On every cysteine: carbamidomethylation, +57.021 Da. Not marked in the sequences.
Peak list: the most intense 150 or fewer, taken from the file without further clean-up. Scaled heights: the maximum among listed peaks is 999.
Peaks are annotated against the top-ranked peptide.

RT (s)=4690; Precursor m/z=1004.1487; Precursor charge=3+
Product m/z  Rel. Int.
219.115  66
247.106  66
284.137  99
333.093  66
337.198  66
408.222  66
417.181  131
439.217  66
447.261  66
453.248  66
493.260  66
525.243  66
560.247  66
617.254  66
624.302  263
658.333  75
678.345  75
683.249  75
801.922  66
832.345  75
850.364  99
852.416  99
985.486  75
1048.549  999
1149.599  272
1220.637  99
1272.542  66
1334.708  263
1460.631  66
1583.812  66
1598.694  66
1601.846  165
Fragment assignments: 219.115 -> a2; 247.106 -> b2; 417.181 -> b4-18; 453.248 -> internal PGINA; 624.302 -> y6; 832.345 -> b8-18; 850.364 -> b8; 852.416 -> y8; 1048.549 -> y10; 1149.599 -> y11; 1220.637 -> y12; 1583.812 -> y16-18; 1601.846 -> y16
Candidate: M(ox)VSTSEQAPSSSSNPGINATPVLDFSGGTR, 90%
Matched intensity: 62%
Backbone bonds with an ion: 8 of 29
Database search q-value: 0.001
Order taken from the database: M1-V2, S3-A8, P9-N14, P15-N18, P21-V22, L23-D24, F25-R30

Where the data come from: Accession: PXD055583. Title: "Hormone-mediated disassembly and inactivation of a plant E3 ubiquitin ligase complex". The sample material stems from Arabidopsis thaliana. The study asks how the hormone abscisic acid (ABA) stabilizes its receptor PYL8 by affecting the assembly of CRL4-CDDD E3 ubiquitin ligase complexes and their association with the COP9 signalosome (CSN) in Arabidopsis. Proteomic analysis was used to identify proteins associated with these complexes. Samples loaded on concentrator gel, in-gel trypsin digestion (Bruker Proteineer); nanoLC on BEH C18 column, 150 min gradient; TripleTOF 5600, positive ESI, information-dependent acquisition. The enzyme used for digestion was trypsin. Instrument = TripleTOF 5600.